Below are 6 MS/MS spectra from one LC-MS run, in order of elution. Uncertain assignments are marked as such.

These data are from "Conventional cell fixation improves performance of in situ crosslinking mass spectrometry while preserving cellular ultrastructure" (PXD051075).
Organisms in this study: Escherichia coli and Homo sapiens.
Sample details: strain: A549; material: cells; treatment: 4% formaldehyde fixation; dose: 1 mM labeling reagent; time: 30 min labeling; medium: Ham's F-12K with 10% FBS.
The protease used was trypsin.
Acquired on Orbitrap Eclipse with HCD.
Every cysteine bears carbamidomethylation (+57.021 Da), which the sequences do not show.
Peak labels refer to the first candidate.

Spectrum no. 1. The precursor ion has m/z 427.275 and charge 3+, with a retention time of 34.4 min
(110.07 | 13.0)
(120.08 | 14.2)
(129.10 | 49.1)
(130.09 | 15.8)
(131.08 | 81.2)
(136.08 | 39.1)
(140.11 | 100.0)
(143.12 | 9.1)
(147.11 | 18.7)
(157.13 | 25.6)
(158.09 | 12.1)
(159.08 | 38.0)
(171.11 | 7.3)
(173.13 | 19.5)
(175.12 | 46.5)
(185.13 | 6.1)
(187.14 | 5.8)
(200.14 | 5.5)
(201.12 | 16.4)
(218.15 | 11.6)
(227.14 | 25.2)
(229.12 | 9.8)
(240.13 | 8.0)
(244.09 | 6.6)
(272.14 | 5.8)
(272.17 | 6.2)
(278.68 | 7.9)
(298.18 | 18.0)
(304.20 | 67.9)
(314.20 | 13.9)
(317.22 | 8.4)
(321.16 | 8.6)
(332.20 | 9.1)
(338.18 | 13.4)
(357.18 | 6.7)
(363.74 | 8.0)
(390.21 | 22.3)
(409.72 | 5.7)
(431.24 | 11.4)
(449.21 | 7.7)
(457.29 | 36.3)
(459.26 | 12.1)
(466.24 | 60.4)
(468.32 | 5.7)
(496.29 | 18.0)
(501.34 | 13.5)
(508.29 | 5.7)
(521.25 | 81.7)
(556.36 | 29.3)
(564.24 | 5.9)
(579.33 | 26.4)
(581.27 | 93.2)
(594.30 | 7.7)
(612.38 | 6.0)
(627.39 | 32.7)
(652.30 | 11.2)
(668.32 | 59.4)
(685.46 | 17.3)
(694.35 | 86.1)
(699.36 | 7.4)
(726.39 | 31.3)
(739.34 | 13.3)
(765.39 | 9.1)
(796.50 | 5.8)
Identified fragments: y1+ +K (147.11); y2+ +A (218.15); y3+ +V (317.22); y4+ +K[+56.0262] (501.34); y5+ +K[+56.0262] (685.46); b6+ (496.29); y1-H2O+ (129.10); y1-NH3+ (130.09); y2-H2O+ (200.14); y2-NH3+ (201.12); b6-NH3++ (240.13)
Peptide: KPAAAGVK[+56.0262]K[+56.0262]VAK (40%)

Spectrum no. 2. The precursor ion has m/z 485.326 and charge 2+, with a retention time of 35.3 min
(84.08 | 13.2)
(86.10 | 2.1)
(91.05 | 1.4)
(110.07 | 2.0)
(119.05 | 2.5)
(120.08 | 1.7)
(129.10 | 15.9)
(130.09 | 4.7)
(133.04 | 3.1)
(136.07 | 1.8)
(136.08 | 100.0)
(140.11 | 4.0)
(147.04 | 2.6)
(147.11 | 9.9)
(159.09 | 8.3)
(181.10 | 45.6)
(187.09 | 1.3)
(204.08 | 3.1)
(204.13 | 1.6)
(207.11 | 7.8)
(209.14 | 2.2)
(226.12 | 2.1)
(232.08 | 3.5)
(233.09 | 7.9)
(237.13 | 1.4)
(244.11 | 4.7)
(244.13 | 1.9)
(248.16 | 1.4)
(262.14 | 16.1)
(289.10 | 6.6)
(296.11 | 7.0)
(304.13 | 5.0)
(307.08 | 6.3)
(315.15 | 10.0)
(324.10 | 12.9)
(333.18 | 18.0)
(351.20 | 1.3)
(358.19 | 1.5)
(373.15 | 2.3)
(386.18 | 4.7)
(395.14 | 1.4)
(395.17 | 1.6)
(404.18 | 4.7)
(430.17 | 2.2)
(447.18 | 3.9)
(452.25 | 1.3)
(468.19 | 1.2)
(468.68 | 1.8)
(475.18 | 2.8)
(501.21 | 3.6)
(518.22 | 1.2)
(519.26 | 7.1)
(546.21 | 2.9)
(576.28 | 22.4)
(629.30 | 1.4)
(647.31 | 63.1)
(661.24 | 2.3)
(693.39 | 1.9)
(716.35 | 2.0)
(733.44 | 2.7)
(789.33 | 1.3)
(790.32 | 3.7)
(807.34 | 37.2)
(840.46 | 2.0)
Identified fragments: no assignments
Peptide: no confident match

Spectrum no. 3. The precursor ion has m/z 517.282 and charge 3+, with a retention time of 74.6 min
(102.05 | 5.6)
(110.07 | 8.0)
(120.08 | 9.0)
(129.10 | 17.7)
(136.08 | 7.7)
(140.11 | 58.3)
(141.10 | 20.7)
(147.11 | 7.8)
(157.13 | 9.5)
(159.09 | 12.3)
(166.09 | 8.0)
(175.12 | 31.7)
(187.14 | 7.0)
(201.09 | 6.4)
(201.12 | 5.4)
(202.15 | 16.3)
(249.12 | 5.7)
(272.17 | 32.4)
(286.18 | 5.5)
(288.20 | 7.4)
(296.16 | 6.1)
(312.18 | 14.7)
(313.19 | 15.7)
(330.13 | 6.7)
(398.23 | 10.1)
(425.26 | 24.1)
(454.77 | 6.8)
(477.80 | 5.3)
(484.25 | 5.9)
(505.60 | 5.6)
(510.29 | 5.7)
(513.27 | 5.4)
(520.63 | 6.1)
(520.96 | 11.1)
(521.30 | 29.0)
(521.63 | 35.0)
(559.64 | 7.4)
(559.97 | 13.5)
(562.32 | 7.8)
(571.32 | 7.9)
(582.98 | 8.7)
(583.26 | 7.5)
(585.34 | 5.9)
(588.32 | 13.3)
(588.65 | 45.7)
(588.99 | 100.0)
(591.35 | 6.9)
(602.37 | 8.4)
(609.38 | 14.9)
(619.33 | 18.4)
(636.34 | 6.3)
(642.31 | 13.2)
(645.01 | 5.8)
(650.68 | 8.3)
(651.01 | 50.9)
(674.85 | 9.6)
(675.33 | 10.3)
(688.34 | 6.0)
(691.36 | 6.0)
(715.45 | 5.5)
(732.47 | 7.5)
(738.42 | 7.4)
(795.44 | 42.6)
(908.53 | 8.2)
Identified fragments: y1+ +R (175.12); y2+ +H (312.18); y3+ +L (425.26); y4+ +K[+56.0262] (609.38); y5+ +E (738.42); y6+ +G (795.44); y6++ (398.23); y7+ +I (908.53); y7++ (454.77); y10++ +AEE (619.33); b2+ +K[+56.0262]Q (313.19); b4+ +AE (513.27); b5+ +E (642.31); y8-H2O++ (510.29); y11-NH3++ (674.85); b2-NH3+ (296.16); a1+ (157.13); internal AEE (330.13); imm E (102.05); imm H (110.07)
Peptide: K[+56.0262]QAEEIGEK[+56.0262]LHR (75%)

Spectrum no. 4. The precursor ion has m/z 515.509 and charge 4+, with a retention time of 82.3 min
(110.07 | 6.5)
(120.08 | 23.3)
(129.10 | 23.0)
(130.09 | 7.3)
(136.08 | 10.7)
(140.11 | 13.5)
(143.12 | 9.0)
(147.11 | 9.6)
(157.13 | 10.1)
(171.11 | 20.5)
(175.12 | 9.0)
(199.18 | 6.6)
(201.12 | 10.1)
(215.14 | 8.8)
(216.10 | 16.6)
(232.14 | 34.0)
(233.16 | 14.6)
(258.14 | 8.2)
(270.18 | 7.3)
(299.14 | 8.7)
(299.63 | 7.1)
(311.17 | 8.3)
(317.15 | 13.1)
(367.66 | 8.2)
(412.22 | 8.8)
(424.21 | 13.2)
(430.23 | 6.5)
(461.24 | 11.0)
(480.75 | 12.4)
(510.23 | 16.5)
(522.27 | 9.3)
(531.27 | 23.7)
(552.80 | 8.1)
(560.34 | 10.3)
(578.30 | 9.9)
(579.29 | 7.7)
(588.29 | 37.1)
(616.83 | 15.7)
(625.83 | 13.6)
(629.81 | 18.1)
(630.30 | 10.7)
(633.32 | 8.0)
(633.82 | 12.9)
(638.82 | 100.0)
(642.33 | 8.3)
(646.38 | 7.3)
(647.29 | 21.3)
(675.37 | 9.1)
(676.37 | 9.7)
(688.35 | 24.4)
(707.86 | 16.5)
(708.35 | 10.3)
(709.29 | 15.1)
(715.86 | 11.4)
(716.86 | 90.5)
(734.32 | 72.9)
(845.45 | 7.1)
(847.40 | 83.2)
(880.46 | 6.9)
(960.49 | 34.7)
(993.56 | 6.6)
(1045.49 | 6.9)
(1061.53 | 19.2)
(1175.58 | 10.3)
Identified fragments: y1+ +K (147.11); y5+ (646.38); y7+ +YK[+56.0262] (993.56); y9++ +EQ (625.83); y10++ +V (675.37); b6+ (709.29); y1-H2O+ (129.10); y1-NH3+ (130.09); y2-H2O+ (258.14); y8-NH3++ (552.80); y9-H2O++ (616.83); imm H (110.07); imm Y (136.08)
Peptide: AQHEDQVEQYK[+56.0262]KELEK selected as M+1 (40%)

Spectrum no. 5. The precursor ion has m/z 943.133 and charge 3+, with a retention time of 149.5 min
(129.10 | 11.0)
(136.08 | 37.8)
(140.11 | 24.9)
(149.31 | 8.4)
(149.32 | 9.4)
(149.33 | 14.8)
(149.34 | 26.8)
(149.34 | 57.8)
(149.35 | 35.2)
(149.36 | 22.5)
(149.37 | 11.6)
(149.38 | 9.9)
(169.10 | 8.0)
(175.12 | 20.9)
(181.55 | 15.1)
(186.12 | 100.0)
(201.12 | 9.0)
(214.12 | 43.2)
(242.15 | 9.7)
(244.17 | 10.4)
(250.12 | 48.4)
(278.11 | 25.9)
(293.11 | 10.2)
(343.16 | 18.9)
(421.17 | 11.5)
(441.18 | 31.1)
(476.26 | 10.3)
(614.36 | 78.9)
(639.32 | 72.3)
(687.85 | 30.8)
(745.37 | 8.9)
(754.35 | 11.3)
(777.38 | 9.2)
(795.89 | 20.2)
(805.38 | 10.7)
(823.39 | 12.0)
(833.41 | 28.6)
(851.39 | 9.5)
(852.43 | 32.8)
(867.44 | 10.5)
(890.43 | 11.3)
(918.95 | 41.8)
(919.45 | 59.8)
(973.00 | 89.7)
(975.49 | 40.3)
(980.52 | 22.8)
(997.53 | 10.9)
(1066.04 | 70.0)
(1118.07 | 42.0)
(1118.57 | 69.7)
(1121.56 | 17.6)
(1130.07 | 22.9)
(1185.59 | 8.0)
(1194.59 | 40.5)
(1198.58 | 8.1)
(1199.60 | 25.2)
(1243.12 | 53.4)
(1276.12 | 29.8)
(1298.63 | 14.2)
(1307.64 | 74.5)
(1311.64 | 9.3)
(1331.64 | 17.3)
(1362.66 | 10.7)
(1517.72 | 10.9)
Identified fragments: y1+ +R (175.12); y4+ +GPF (476.26); y5+ +Y (639.32); y6+ +D (754.35); y7+ +L (867.44); y8+ +L (980.52); y14++ (833.41); y15++ +N (890.43); y16++ +G (918.95); y17++ +L (975.49); y19++ +TK[+56.0262] (1118.07); y20++ +Y (1199.60); y21++ +S (1243.12); y22++ +E (1307.64); b2+ +NV (214.12); b3+ +E (343.16); y22-H2O++ (1298.63); a2+ (186.12); imm Y (136.08); y16++ iso1 (919.45); y19++ iso1 (1118.57)
Peptide: NVESYTK[+56.0262]LGNPTRSEDLLDYGPFR (90%)
Backbone bonds with an ion: 14 of 23 | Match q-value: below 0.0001 | Protein's organism: Homo sapiens

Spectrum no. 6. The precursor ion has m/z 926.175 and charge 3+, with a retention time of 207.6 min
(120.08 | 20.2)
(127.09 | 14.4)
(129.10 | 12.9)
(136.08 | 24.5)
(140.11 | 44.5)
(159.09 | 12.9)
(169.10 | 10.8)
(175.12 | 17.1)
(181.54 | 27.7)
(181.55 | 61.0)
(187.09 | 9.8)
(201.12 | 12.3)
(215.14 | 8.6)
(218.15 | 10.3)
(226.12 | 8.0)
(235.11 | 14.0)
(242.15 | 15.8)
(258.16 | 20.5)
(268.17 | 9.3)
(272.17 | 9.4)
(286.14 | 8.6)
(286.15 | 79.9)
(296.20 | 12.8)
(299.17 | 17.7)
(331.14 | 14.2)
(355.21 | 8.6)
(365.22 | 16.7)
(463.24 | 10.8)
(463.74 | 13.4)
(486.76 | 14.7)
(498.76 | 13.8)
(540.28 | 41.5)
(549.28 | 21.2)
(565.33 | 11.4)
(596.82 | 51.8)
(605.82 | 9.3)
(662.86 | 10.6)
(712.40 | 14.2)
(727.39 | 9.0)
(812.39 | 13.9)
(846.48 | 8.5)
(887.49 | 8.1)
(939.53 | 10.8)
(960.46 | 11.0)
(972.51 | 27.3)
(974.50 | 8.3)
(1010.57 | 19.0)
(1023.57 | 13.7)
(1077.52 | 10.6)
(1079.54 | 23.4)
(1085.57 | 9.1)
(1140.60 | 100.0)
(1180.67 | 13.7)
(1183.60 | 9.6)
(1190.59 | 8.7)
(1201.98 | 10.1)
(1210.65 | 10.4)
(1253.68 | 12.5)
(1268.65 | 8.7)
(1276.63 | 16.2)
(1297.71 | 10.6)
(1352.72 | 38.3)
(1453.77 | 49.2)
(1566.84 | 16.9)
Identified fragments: y9+ (972.51); y9++ (486.76); y11+ +PA (1140.60); y12+ +L (1253.68); b2+ +NK[+56.0262] (299.17); b7+ (812.39); b8++ +L (463.24); b9++ +A (498.76); b10++ +T (549.28); b11+ +L (1210.65); b11++ (605.82); y1-H2O+ (129.10); b10-H2O+ (1079.54); b10-H2O++ (540.28); b11-H2O++ (596.82)
Peptide: NK[+56.0262]NAAQELATLLLSLPAPASVQQQSK (30%)